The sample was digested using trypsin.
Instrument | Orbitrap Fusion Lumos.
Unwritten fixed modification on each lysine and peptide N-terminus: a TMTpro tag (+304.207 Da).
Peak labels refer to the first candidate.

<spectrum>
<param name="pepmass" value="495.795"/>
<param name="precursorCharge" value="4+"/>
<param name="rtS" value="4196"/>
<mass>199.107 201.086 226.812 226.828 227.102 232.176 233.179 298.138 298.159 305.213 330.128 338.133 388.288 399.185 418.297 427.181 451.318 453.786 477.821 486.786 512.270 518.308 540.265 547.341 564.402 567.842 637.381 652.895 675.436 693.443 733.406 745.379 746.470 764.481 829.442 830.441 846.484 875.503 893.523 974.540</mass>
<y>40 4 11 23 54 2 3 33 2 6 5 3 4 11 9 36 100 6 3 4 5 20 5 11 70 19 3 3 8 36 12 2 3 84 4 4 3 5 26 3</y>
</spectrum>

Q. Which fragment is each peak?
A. [(451.32, "y1"), (637.38, "y3"), (453.79, "y5++"), (518.31, "y6++"), (567.84, "y7++"), (652.90, "y9++"), (418.30, "b1"), (547.34, "b2"), (733.41, "b4"), (846.48, "b5"), (305.21, "cleaved tag")]

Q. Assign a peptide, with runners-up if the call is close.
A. {"LEEGLVELRGEK": "near certain"}

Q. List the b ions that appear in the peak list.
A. b1, b2, b4 and b5.

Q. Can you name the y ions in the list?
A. y1, y3, y5, y6, y7 and y9.

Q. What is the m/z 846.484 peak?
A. At m/z 846.484 the ion is b5, which denotes the first 5 residues (LEEGL), charge 1+.